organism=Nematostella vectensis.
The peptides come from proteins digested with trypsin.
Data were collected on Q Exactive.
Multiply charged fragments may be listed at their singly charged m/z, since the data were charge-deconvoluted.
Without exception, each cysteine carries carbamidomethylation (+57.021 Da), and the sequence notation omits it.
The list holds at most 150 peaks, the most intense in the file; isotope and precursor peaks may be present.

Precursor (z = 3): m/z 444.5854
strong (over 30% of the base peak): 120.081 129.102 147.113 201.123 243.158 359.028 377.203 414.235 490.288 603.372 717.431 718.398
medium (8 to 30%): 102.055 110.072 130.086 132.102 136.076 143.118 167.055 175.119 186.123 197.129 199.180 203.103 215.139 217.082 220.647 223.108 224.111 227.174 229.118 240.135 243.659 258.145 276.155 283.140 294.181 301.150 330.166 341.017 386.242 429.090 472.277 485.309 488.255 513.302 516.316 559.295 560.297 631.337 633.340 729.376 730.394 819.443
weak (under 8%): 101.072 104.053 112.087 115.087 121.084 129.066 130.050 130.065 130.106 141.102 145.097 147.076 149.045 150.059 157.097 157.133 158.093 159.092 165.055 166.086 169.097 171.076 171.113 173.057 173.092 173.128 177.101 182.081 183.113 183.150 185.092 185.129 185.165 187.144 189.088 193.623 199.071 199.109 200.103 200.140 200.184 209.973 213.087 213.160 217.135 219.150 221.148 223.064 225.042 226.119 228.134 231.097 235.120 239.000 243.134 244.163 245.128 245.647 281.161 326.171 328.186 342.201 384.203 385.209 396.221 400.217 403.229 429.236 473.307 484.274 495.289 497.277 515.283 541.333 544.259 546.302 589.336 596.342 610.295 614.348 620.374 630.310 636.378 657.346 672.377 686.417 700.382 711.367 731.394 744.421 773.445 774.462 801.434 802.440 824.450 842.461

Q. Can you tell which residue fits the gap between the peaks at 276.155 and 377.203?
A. Here the gap is 101.048, a match for threonine (T) with its residue mass of 101.048.

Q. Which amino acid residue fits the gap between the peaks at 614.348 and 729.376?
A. The interval measures 115.028 and matches aspartate (D), residue mass 115.027.

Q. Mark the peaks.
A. 147.113: y1, 276.155: y2, 377.203: y3, 490.288: y4, 245.647: y4²⁺, 603.372: y5, 718.398: y6, 819.443: y7, 186.123: b2, 301.150: b3, 414.235: b4, 513.302: b5, 614.348: b6, 729.376: b7, 842.461: b8, 129.102: y1-H2O, 130.086: y1-NH3, 258.145: y2-H2O, 472.277: y4-H2O, 700.382: y6-H2O, 801.434: y7-H2O, 169.097: b2-NH3, 283.140: b3-H2O, 396.221: b4-H2O, 199.109: b4-NH3²⁺, 495.289: b5-H2O, 596.342: b6-H2O, 711.367: b7-H2O, 824.450: b8-H2O, 386.242: a4, 485.309: a5, 328.186: int. DLV, 330.166: int. TDL, 342.201: int. DLL, 429.236: int. DLVT, 102.055: Imm-E, 802.440: y7-H2O 13C

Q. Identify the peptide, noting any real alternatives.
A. GKDLVTDLLTEK, 99%

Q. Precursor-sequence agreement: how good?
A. The m/z calculates to 444.5854, so the error is 0.0 ppm.

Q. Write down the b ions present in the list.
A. b2, b3, b4, b5, b6, b7 and b8.